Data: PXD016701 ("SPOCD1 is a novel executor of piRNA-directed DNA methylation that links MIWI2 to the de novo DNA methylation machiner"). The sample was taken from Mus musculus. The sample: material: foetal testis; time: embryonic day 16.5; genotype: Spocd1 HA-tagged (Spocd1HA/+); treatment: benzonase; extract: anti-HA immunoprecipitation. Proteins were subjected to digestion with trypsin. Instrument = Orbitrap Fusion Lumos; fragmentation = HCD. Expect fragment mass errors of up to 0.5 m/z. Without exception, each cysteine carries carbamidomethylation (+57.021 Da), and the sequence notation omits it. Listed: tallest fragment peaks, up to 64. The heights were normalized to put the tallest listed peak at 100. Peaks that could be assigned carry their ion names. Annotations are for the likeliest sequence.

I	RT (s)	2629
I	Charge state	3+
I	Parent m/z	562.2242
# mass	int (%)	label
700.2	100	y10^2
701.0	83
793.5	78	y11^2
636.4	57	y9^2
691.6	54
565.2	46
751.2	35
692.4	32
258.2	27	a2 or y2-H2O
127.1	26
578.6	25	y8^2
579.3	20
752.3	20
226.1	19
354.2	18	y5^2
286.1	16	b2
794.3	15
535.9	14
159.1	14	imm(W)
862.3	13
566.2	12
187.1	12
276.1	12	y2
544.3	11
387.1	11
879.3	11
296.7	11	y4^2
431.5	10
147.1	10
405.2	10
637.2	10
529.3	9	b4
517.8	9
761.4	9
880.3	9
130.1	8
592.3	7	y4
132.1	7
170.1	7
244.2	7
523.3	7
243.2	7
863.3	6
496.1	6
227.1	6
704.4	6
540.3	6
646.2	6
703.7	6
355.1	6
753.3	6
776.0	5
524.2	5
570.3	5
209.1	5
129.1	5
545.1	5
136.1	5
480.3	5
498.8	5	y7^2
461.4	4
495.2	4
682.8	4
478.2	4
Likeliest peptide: VWQDCCEDCRTR
Chance of being right: 99%
Modifications: only the fixed ones | Calculated monoisotopic mass: 1683.6552 Da | Precursor error: -2.6 ppm | Bonds covered: 8 of 11 | Precursor neutral mass: 1683.651 Da | Residues the ladder does not order: C6-E7, C9-R10, T11-R12